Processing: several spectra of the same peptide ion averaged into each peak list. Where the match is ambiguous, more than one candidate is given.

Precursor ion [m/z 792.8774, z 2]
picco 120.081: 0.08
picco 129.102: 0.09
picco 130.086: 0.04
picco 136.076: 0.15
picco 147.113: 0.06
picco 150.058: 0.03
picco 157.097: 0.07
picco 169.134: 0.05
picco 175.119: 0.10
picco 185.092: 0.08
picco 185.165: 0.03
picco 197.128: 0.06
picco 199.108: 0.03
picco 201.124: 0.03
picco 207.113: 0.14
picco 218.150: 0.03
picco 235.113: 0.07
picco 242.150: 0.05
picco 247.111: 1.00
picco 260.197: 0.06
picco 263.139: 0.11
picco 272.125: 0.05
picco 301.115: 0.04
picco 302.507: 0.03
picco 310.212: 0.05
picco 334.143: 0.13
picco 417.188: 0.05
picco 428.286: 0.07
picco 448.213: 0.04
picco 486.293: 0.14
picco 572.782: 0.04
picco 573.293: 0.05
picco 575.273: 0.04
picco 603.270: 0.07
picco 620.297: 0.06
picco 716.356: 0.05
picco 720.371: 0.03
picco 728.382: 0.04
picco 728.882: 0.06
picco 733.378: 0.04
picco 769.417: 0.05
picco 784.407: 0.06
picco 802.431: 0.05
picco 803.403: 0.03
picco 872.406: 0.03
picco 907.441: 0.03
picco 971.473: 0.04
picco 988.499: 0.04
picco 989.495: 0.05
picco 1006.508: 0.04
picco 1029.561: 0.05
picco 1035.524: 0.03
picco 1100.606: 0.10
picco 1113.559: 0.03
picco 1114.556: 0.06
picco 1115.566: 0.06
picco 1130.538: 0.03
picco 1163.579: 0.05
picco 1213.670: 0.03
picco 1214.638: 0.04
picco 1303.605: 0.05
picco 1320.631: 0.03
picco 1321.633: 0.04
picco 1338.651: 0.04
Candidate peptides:
1. QAPHWLSSVSSASPM | 99%
Calculated monoisotopic mass: 1583.7402 Da | Species: Escherichia coli | Order not fixed by the main ion series: Q1-W5, S10-A12
Peak identities: 150.058 is y_1+, 157.097 is internal SP-CO, 185.092 is internal SP, 201.124 is internal LS, 247.111 is y_2+, 334.143 is y_3+, 417.188 is b_4-NH3+, 603.270 is b_5-NH3+, 620.297 is b_5+, 716.356 is b_6-NH3+, 733.378 is b_6+, 907.441 is b_8+, 988.499 is b_9-H2O+, 989.495 is b_9-H2O+ 13C, 1006.508 is b_9+, 1320.631 is b_13-H2O+, 1321.633 is b_13-H2O+ 13C, 1338.651 is b_13+

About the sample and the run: Origin (species): Escherichia coli. Fragmentation was done with HCD.